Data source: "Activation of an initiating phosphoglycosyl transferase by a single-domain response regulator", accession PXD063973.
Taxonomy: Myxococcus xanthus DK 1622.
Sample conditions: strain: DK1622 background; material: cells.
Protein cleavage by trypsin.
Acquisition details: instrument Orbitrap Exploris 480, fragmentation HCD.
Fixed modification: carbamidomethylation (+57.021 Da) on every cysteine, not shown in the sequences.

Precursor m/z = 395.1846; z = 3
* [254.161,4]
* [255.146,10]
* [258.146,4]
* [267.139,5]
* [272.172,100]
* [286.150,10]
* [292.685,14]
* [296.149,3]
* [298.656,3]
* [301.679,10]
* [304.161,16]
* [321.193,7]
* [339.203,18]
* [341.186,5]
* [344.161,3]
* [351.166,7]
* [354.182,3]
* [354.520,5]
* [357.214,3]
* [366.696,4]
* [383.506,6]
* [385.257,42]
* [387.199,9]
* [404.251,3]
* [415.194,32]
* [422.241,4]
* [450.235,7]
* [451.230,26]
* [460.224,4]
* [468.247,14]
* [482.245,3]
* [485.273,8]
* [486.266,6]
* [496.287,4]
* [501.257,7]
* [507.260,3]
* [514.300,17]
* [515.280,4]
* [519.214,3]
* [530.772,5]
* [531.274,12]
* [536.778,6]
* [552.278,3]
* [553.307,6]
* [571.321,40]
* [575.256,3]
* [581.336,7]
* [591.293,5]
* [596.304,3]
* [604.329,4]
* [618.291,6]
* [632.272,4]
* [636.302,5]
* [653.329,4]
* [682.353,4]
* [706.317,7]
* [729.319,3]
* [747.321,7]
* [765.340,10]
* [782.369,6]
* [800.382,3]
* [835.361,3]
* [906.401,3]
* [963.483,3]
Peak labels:
y2	304.161
y3	451.230
y4	552.278
b4	460.224
b5	575.256
b6	632.272
y2-H2O	286.150
y5-H2O	591.293
y5-H2O++	296.149
y6-H2O	706.317
y7-H2O	835.361
y8-H2O	906.401
Putative peptide: KMAEDGTFER [confident, 99%]
Calculated mass: 1182.5339 Da; Mass error: -1.6 ppm; Bonds covered: 5 of 9; Protein's organism: Myxococcus xanthus; Observed mass: 1182.532 Da; Cleavage: one end was not made by the enzyme; Order not shown by the fragments: K1-E4, E9-R10